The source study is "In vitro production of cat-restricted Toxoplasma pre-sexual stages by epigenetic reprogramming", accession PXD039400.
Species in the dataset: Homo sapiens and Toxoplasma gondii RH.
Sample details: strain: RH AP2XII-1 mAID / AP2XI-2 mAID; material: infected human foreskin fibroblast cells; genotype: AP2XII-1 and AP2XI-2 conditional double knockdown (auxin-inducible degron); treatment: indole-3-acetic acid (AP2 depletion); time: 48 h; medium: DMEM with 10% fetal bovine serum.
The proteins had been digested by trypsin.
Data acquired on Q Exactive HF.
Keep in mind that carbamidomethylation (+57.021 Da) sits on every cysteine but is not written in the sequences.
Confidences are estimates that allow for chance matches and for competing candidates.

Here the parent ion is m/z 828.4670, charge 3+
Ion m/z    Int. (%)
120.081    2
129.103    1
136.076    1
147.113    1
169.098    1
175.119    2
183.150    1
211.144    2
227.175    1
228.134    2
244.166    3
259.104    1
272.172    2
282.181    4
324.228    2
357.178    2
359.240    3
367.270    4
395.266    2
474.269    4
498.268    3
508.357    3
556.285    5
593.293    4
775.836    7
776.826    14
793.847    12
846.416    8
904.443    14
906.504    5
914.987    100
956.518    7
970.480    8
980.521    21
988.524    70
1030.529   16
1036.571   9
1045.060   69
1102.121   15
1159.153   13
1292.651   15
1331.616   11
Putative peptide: APLILFPLLGRPPQSFFDDALR, probability 0.90
Elemental formula: C119H183N29O29
Calculated monoisotopic mass: 2482.3737 Da
Mass error: +2.2 ppm
Share of listed intensity explained: 64%
Observed mass: 2482.379 Da
Interpreted peaks: 120.08 [imm F]; 169.10 [b2]; 175.12 [y1]; 183.15 [PL-28 internal]; 211.14 [PL internal]; 227.18 [LI internal]; 282.18 [b3]; 324.23 [PLI internal]; 359.24 [y3]; 367.27 [a4]; 395.27 [b4]; 474.27 [y4]; 508.36 [b5]; 914.99 [y16^2]; 970.48 [y8]; 988.52 [y17^2]; 1036.57 [y18-17^2]; 1045.06 [y18^2]; 1292.65 [y11]